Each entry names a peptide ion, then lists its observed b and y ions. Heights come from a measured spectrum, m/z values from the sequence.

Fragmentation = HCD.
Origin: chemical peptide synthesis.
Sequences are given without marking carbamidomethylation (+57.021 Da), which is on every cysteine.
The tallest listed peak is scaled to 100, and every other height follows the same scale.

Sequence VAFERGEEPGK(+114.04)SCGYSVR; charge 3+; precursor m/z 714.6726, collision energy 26
171.113: 12 b2
175.119: 8 y1
274.187: 2 y2
361.219: 9 y3
414.687: 3 y7^2
459.719: 3 b8^2
508.246: 3 b9^2
524.283: 4 y4
535.756: 12 y8^2
581.304: 20 y5
603.325: 3 b5
612.793: 100 y10^2
657.826: 33 b11^2
660.346: 4 b6
677.314: 13 y11^2
701.341: 9 b12^2
741.335: 30 y6
789.389: 14 b7
828.367: 89 y7
848.397: 7 y14^2
891.399: 3 b15^2
912.918: 10 y15^2
918.432: 98 b8
986.453: 44 y16^2
1021.971: 21 y17^2
1070.505: 6 y8
1072.506: 12 b10
1127.526: 8 y9
1224.579: 7 y10

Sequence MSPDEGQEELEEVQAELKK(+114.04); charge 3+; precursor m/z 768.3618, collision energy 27
219.080: 33 b2
261.156: 24 y1
389.251: 31 y2
415.740: 9 y6^2
431.159: 2 b4
465.274: 7 y7^2
502.335: 31 y3
529.796: 2 y8^2
560.202: 10 b5
594.317: 3 y9^2
617.224: 2 b6
631.377: 40 y4
650.859: 3 y10^2
702.414: 90 y5
745.282: 5 b7
830.473: 70 y6
874.325: 8 b8
929.541: 30 y7
936.963: 9 y15^2
994.476: 8 y16^2
1003.367: 15 b9
1043.003: 100 y17^2
1058.584: 21 y8
1086.519: 19 y18^2
1116.451: 12 b10
1187.627: 17 y9
1245.494: 11 b11
1300.711: 6 y10
1374.537: 15 b12
1429.753: 4 y11
1473.605: 2 b13
1558.796: 3 y12

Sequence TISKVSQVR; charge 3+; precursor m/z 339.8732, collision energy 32
175.119: 19 y1
215.139: 2 b2
274.187: 6 y2
358.724: 5 y6^2
402.246: 11 y3
489.278: 72 y4
588.346: 100 y5
716.441: 7 y6
803.473: 8 y7

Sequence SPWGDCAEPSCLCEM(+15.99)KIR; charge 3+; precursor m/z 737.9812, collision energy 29
175.119: 32 y1
185.092: 36 b2
288.203: 10 y2
371.171: 16 b3
483.249: 7 y7^2
543.220: 13 b5
563.264: 7 y8^2
563.333: 8 y4
606.780: 7 y9^2
655.307: 100 y10^2
692.376: 11 y5
703.250: 12 b6
719.828: 12 y11^2
755.347: 18 y12^2
774.288: 5 b7
835.362: 22 y13^2
852.407: 26 y6
892.875: 18 y14^2
903.330: 29 b8
921.386: 50 y15^2
965.491: 16 y7
1014.426: 32 y16^2
1125.521: 8 y8
1212.553: 7 y9
1309.606: 45 y10

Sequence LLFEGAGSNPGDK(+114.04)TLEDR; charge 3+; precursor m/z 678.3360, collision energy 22
175.119: 2 y1
227.175: 33 b2
290.146: 3 y2
374.244: 7 b3
419.188: 3 y3
438.233: 1 y6^2
503.286: 6 b4
532.273: 3 y4
560.308: 1 b5
572.783: 18 y9^2
629.805: 4 y10^2
631.345: 2 b6
633.320: 4 y5
673.321: 3 y11^2
701.831: 20 y12^2
737.350: 11 y13^2
765.861: 69 y14^2
830.382: 36 y15^2
875.458: 3 y6
889.441: 2 b9
903.916: 100 y16^2
960.458: 7 y17^2
990.485: 1 y7
1047.506: 2 y8
1144.559: 12 y9
1258.602: 1 y10

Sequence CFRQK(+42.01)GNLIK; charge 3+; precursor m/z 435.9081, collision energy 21
147.113: 62 y1
260.197: 10 y2
308.106: 7 b2
381.689: 9 b5^2
467.222: 30 b7^2
499.809: 100 y8^2
523.764: 52 b8^2
544.345: 59 y5
573.343: 93 y9^2
592.266: 17 b4
714.451: 7 y6
1046.520: 6 b8

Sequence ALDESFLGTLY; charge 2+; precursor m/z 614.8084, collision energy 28
182.081: 100 y1
185.128: 17 b2
295.165: 47 y2
300.155: 9 b3
396.213: 5 y3
429.198: 8 b4
453.234: 4 y4
516.230: 8 b5
663.298: 23 b6
776.383: 13 b7
833.404: 8 b8
934.452: 15 b9

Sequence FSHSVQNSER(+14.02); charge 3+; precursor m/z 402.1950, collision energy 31
189.135: 49 y1
203.108: 4 y3^2
230.103: 4 b4^2
235.108: 1 b2
279.637: 4 b5^2
318.177: 33 y2
372.167: 25 b3
405.209: 72 y3
459.199: 36 b4
485.739: 1 y8^2
519.252: 100 y4
529.255: 2 y9^2
558.267: 14 b5
647.311: 11 y5
686.326: 8 b6
746.379: 3 y6
800.369: 4 b7
833.411: 11 y7

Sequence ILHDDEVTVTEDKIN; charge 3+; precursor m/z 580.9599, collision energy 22
133.061: 14 y1
227.175: 2 b2
360.182: 35 y6^2
364.234: 2 b3
374.240: 2 y3
409.716: 18 y7^2
411.703: 3 b7^2
460.240: 8 y8^2
462.227: 20 b8^2
489.267: 25 y4
511.761: 9 b9^2
562.285: 20 b10^2
618.309: 40 y5
719.357: 100 y6
723.331: 12 b6
804.909: 17 b14^2
818.425: 19 y7
822.399: 30 b7
919.473: 7 y8
923.447: 28 b8
1022.515: 10 b9

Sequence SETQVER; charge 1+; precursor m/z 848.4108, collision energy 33
175.119: 100 y1
217.082: 21 b2
318.130: 22 b3
446.188: 32 b4
545.257: 16 b5
632.336: 82 y5

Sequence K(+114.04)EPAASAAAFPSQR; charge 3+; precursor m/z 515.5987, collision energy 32
175.119: 5 y1
244.135: 21 y4^2
303.178: 2 y2
317.669: 7 y5^2
349.677: 3 b6^2
372.188: 5 b2
385.196: 11 b7^2
390.210: 9 y3
420.714: 8 b8^2
469.241: 5 b3
487.262: 100 y4
540.278: 5 b4
611.315: 8 b5
634.331: 38 y5
698.347: 14 b6
705.368: 34 y6
769.384: 26 b7
776.405: 13 y7
840.421: 13 b8
847.442: 3 y8
911.458: 15 b9
934.474: 1 y9
1058.526: 1 b10